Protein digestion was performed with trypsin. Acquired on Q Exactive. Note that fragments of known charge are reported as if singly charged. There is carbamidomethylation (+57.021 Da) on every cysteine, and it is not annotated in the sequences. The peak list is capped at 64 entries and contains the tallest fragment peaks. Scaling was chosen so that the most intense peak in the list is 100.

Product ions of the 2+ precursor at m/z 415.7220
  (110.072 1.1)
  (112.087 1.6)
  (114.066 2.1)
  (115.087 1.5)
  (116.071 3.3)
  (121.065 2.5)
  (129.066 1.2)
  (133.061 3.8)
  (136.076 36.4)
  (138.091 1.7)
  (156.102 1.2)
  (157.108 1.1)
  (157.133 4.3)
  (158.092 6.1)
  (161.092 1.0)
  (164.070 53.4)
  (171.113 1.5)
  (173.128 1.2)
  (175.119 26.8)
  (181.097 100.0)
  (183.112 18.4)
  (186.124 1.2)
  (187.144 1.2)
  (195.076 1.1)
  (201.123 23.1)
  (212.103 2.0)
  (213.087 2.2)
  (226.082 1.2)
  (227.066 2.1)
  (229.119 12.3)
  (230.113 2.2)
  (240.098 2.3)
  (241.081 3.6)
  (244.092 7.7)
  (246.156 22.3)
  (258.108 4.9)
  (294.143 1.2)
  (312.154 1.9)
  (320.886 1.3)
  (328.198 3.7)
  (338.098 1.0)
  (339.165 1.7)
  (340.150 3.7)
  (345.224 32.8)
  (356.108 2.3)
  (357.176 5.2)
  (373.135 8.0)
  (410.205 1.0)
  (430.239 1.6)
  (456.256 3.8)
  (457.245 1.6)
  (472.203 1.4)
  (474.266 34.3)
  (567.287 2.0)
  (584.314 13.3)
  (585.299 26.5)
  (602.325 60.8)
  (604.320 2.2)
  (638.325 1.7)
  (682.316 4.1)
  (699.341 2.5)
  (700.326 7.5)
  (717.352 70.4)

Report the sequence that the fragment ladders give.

The precursor at m/z 415.7220 with charge 2+ has a neutral mass of 829.429 Da.

For the y series, read from the C-terminus and start from water plus a proton (19.018):
y1 175.119: +156.101 = R
y2 246.156: +71.037 = A
y3 345.224: +99.068 = V
y4 474.266: +129.042 = E
y5 602.325: +128.059 = Q
y6 717.352: +115.027 = D
Beyond the last y ion, up to the whole peptide (MH+): 113.08 = L/I

Start at 1.007 (a proton) and follow the b series from the N-terminus:
b2 229.119: +228.112 = a mass that would fit D + L/I, or E + V, or M + P
b3 357.176: +128.057 = Q

Spectrum assigned to LDQEVAR (calc. 829.429 Da). Note that the steps do not separate L from I.

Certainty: firm
Matched peaks: [(717.35, "y6"), (602.33, "y5"), (474.27, "y4"), (345.22, "y3"), (175.12, "y1"), (201.12, "a2"), (246.16, "y2"), (584.31, "y5-H2O"), (229.12, "b2"), (373.14, "DQE internal"), (244.09, "DQ internal"), (700.33, "y6-NH3"), (158.09, "y1-NH3"), (357.18, "b3"), (258.11, "QE internal"), (456.26, "y4-H2O"), (328.20, "y3-NH3"), (340.15, "b3-NH3"), (699.34, "y6-H2O"), (240.10, "QE-H2O internal"), (230.11, "QE-CO internal"), (339.17, "b3-H2O"), (112.09, "R-NH3 immonium"), (457.25, "y4-NH3"), (171.11, "VA internal"), (472.20, "DQEV internal"), (157.11, "y1-H2O")]